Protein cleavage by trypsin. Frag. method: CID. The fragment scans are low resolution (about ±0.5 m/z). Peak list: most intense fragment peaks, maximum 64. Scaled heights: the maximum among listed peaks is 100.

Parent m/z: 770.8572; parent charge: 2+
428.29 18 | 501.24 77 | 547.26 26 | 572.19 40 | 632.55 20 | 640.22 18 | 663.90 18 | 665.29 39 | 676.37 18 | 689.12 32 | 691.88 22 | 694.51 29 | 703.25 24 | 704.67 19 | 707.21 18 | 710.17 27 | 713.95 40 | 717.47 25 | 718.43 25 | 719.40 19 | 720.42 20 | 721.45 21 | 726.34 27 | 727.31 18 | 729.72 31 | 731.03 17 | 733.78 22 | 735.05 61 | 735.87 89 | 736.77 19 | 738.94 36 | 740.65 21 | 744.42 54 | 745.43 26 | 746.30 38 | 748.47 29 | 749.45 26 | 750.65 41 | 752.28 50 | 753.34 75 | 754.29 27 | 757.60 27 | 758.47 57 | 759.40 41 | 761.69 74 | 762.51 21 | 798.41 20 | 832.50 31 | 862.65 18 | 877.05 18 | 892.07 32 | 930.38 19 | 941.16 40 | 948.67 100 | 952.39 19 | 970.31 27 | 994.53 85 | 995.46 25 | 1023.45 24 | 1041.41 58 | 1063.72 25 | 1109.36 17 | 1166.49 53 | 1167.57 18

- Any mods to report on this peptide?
  Yes (oxidation on M9).

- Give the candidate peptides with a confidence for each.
  NPYGDPVAM[Oxidation]LEYR (prob. 99%)

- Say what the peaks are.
  * 994.53 = y8
* 761.69 = precursor-H2O^2
* 1166.49 = y10
* 713.95 = y12^2
* 665.29 = y11^2
* 726.34 = b7-NH3
* 547.26 = b5
* 995.46 = y8 iso1
* 798.41 = y6
* 1167.57 = y10 iso1
* 1109.36 = y9

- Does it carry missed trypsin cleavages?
  No missed sites.

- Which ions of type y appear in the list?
  y6, y8, y9, y10, y11 and y12.

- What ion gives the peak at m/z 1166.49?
  That peak, m/z 1166.49, is y10: the last 10 residues (GDPVAMLEYR), charge 1+.

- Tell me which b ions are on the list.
  b5.